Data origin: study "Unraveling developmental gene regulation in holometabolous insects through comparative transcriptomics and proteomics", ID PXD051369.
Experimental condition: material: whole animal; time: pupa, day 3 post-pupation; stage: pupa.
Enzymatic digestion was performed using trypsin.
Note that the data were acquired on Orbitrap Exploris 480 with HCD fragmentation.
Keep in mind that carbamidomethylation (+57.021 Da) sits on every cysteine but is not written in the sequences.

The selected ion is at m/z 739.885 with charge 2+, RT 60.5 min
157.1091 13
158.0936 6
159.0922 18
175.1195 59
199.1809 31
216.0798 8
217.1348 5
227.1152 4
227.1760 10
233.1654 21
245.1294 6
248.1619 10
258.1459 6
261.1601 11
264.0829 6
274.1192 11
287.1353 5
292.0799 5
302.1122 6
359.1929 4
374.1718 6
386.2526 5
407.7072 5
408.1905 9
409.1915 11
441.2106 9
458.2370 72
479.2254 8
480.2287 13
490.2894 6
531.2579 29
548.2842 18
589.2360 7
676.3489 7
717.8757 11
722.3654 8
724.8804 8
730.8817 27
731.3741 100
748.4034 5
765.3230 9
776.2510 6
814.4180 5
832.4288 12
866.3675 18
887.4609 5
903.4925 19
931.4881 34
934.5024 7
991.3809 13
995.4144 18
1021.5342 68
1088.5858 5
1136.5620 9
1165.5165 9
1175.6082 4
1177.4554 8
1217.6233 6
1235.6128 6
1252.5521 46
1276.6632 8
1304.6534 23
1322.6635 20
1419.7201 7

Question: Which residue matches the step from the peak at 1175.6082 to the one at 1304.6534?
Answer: The spacing comes out at 129.0452. That corresponds to glutamate (E), residue mass 129.0426.

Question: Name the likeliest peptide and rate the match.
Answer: RSVDSSVTVPFER
Probability correct: 99%
Runners-up: none

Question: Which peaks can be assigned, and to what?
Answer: y1-H2O at 157.11, y1-NH3 at 158.09, y1 at 175.12, int PF-CO at 217.13, b2-NH3 at 227.12, int PF at 245.13, y2-NH3 at 287.14, int PFE at 374.17, b8-H2O^2 at 407.71, b4-NH3 at 441.21, b4 at 458.24, y4-NH3 at 531.26, y4 at 548.28, precursor-H2O^2 at 730.88, b7 at 731.37, y6 at 748.40, a9 at 903.49, b9 at 931.49, y8 at 934.50, y9 at 1021.53, y10 at 1136.56, b11 at 1175.61, y11-H2O at 1217.62, a12 at 1276.66, b12 at 1304.65, y12 at 1322.66
Further peaks fit a co-eluting peptide: IISGLETSEENMR (2+, m/z 739.86): b2 at 227.18, y6 at 765.32, y7 at 866.37, y8 at 995.41, y10 at 1165.52, y11 at 1252.55